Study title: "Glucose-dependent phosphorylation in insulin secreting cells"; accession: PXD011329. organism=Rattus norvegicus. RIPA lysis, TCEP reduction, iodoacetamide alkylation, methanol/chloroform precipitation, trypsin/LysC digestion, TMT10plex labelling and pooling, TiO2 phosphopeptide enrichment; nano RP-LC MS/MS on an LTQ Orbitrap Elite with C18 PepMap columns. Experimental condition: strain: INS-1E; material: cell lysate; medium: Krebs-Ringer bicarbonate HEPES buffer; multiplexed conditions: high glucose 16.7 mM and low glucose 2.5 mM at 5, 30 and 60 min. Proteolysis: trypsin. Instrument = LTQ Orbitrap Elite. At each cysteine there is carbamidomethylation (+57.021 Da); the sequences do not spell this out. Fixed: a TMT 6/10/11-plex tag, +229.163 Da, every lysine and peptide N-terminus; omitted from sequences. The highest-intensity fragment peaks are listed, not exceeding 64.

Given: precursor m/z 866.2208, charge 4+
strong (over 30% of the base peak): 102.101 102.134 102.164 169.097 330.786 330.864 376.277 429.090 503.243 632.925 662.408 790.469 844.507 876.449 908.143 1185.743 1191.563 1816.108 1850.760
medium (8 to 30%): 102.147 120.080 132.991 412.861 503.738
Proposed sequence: AVEMSEEADILSVSQFQLAPAILQGQTK - 0.60
Measured neutral mass: 3460.854 Da
Peaks accounted for:
120.08	imm(F)
376.28	y1
662.41	y4
790.47	y5
876.45	b6
1191.56	b9